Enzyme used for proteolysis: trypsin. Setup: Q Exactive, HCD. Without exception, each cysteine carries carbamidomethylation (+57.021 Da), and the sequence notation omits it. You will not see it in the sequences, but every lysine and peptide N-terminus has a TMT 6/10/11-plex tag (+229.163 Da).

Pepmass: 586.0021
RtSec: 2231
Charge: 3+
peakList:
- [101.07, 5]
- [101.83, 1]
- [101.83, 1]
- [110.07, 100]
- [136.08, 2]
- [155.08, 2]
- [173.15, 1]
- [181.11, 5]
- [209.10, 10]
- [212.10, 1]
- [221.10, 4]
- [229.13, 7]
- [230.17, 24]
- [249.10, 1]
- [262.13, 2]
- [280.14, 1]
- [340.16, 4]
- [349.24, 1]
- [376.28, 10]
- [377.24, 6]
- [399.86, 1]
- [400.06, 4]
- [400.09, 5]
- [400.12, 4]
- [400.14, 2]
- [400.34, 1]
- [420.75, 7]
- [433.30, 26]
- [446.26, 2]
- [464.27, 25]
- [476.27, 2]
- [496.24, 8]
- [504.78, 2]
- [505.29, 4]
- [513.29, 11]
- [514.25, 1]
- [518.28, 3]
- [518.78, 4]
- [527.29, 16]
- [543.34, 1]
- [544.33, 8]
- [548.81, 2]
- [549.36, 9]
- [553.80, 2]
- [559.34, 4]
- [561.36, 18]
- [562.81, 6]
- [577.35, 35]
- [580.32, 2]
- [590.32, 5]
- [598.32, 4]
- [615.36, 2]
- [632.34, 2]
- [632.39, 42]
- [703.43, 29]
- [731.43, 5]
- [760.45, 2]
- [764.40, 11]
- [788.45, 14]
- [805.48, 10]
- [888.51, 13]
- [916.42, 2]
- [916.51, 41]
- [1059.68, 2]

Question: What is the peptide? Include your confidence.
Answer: FSLPGGQHAAQGK (very strong, 99%)

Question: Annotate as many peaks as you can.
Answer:
imm Q 101.07
imm H 110.07
internal PG 155.08
internal HA-CO 181.11
internal HA 209.10
internal PGG 212.10
intact tag 230.17
internal HAA 280.14
internal PGGQ 340.16
a1 349.24
y1 376.28
b1 377.24
y6 2+ 420.75
y2 433.30
b2-H2O 446.26
b2 464.27
y7-NH3 2+ 476.27
y8-NH3 2+ 504.78
y8 2+ 513.29
b8-H2O 2+ 518.28
b8-NH3 2+ 518.78
b8 2+ 527.29
y3-H2O 543.34
y3-NH3 544.33
a3 549.36
b9-H2O 2+ 553.80
b3-H2O 559.34
y3 561.36
b9 2+ 562.81
b3 577.35
precursor-NH3 3+ 580.32
y10 2+ 590.32
b10 2+ 598.32
y4-NH3 615.36
y4 632.39
y5 703.43
b5 731.43
a6 760.45
b6 788.45
a7 888.51
b7 916.51

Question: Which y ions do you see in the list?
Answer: y1, y2, y3, y4, y5, y6, y8 and y10.

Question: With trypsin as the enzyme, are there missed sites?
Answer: There are none.